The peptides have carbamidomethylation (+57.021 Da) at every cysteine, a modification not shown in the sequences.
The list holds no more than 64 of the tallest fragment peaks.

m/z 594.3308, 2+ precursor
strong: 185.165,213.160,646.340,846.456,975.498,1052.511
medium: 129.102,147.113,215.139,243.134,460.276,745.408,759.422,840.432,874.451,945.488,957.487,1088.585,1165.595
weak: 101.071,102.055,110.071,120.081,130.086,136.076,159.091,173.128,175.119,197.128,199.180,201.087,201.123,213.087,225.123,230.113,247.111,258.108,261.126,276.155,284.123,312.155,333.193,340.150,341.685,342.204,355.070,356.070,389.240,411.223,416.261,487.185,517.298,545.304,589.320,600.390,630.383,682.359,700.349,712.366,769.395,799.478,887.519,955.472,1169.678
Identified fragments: 102.055 -> immonium E, 129.102 -> y1-H2O, 130.086 -> y1-NH3, 147.113 -> y1, 173.128 -> internal SL-CO, 185.165 -> a2, 201.087 -> internal EA, 201.123 -> internal SL, 213.160 -> b2, 215.139 -> internal IE-CO, 225.123 -> internal IE-H2O, 243.134 -> internal IE, 258.108 -> internal GEA, 276.155 -> y2, 342.204 -> b3, 389.240 -> y3, 411.223 -> b4-H2O, 460.276 -> y4, 589.320 -> y5, 646.340 -> y6, 759.422 -> y7, 846.456 -> y8, 957.487 -> y9-H2O, 975.498 -> y9, 1088.585 -> y10
Assignment: VIESLGEALEK
Match probability: 0.99
Other contenders: none close
Modifications: none
Precursor error: +2.1 ppm
Stretches of unproven order: none

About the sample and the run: The sample under study is from Nicotiana benthamiana. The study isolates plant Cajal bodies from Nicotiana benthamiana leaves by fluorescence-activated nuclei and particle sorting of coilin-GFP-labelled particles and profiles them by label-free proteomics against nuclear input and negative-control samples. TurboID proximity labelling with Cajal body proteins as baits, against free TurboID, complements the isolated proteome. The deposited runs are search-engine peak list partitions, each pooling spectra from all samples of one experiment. Recorded for this sample: material: leaf nuclear fractions and isolated Cajal bodies; extract: fluorescence-activated sorted nuclei and particles, crosslink reversed; method: label-free, Orbitrap Exploris 480, top20 HCD; pooled peak list. The enzyme used for digestion was trypsin. Peaks come from MaxQuant's processed lists, in which most multiply charged fragments are given as 1+.